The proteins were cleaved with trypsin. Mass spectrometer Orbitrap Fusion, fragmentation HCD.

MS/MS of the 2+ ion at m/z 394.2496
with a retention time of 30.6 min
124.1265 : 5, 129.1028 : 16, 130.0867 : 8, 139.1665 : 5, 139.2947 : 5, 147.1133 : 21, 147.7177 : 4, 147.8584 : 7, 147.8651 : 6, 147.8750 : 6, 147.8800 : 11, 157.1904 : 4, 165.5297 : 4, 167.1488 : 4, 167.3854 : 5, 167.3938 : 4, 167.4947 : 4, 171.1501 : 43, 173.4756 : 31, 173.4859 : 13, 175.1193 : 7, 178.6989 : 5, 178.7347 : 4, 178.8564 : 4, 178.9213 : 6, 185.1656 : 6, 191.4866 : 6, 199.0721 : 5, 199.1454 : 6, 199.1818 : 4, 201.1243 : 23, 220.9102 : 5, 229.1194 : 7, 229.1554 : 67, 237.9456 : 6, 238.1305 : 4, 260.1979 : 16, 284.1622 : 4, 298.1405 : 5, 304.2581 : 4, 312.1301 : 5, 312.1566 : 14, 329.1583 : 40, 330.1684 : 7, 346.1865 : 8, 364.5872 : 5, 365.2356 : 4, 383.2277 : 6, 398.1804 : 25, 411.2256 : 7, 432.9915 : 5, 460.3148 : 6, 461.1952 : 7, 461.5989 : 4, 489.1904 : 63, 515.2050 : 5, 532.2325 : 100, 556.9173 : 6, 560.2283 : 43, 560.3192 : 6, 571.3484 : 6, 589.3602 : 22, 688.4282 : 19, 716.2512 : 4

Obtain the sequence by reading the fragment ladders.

Charge 2+ and m/z 394.2496 put the neutral mass of the precursor at 786.485 Da.

From a start of water plus a proton (19.018), the y ions read from the C-terminal end:
y1 147.1133: +128.0955 = K
y2 260.1979: +113.0846 = L/I
y4 460.3148: +200.1169 = a gap, perhaps L/I + S, or T + V
y5 589.3602: +129.0454 = E
y6 688.4282: +99.0680 = V
From the end of the y ladder to the whole peptide (MH+): 99.06 = V

Partial sequence: VVE<200.1169>LK. L stands for leucine or isoleucine, which have the same mass.

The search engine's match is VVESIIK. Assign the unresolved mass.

200.1169 = SI (calculated 200.116)
Its calculated mass is 786.485 Da, and the precursor gives 786.485.

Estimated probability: 99%
Peak labels: 129.1028 (y1-H2O); 130.0867 (y1-NH3); 147.1133 (y1); 171.1501 (a2); 199.1454 (b2); 260.1979 (y2); 460.3148 (y4); 571.3484 (y5-H2O); 589.3602 (y5); 688.4282 (y6)